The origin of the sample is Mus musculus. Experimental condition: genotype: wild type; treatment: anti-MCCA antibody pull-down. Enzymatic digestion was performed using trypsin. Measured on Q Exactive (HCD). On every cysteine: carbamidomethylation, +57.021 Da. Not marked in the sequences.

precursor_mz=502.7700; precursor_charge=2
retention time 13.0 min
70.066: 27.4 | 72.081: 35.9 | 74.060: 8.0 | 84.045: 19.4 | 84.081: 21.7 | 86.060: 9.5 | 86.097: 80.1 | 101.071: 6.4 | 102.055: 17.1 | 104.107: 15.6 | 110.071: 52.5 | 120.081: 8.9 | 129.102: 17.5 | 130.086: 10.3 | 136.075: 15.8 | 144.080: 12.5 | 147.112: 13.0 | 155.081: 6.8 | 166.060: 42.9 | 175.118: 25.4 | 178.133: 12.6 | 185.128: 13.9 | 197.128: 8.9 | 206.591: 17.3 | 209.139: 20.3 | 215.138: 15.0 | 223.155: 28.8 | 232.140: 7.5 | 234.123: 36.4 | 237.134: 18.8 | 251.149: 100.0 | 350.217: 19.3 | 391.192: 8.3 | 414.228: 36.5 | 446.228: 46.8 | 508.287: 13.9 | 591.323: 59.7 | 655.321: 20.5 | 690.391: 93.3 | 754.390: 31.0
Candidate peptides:
* LHVM[Oxidation]YIGR 99%
PTMs: oxidation on M4
Theoretical neutral mass: 1003.5273 Da
Precursor error: -1.9 ppm
Intensity explained: 67%
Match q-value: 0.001
Order not shown by the fragments: Y5-I6
Interpreted peaks: 72.081 Imm-V, 86.097 Imm-L/I, 110.071 Imm-H, 136.075 Imm-Y, 175.118 y1, 209.139 int HV-CO, 223.155 a2, 232.140 y2, 237.134 int HV, 251.149 b2, 350.217 b3, 414.228 y7-CH4SO^2, 446.228 y7^2, 508.287 y4, 591.323 y5-CH4SO, 655.321 y5, 690.391 y6-CH4SO, 754.390 y6